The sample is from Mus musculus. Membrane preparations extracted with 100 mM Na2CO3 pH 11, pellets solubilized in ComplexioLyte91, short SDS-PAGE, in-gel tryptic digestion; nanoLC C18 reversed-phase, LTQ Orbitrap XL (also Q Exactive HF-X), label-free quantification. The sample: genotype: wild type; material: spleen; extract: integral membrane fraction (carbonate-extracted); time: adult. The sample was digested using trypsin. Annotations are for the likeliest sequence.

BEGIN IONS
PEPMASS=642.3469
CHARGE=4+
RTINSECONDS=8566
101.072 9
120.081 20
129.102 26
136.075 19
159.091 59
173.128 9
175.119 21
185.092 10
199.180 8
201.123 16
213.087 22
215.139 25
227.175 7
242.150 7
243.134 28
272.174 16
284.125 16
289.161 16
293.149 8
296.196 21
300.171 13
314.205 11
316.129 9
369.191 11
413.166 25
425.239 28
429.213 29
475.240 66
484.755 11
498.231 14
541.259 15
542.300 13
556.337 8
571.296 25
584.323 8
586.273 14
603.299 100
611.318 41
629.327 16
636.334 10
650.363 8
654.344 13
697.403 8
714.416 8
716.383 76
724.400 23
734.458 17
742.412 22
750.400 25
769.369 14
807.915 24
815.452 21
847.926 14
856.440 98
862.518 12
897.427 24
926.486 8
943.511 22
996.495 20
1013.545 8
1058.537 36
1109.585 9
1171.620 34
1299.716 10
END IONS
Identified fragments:
603.299,y4
856.440,y14++
716.383,y5
475.240,y3
159.091,immonium W
611.318,b5-H2O
1058.537,y8
1171.620,y9
429.213,b3
243.134,b2
215.139,a2
413.166,int(PDAE)
750.400,y12++
571.296,y14+++
807.915,y13++
724.400,b6-H2O
742.412,b6
213.087,int(PD)
943.511,y7
815.452,y6
175.119,y1
296.196,int(LSL-H2O)
629.327,b5
201.123,int(LS)
272.174,int(WL-CO)
289.161,y2
284.125,int(PDA)
541.259,int(PDAEK)
847.926,y14-NH3++
586.273,y4-NH3
542.300,b4
654.344,int(PDAEKL)
300.171,int(WL)
314.205,int(LSL)
185.092,int(PD-CO)
1299.716,y10
316.129,int(EW)
101.072,immonium Q
173.128,int(LS-CO)
650.363,y10++
926.486,y7-NH3
199.180,int(LL-CO)
714.416,a6
227.175,int(LL)
242.150,int(LQ)
Peptide matches:
1) LEWLSLLPDAEKLDQVLQWNR - 99%
Mods: none | Chemical formula: C118H184N30O34 | Precursor error: -0.2 ppm | Intensity explained: 80% | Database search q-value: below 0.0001 | Protein match: Extended synaptotagmin-1 (Esyt1, Q3U7R1) | Organism: Mus musculus | Observed mass: 2565.358 Da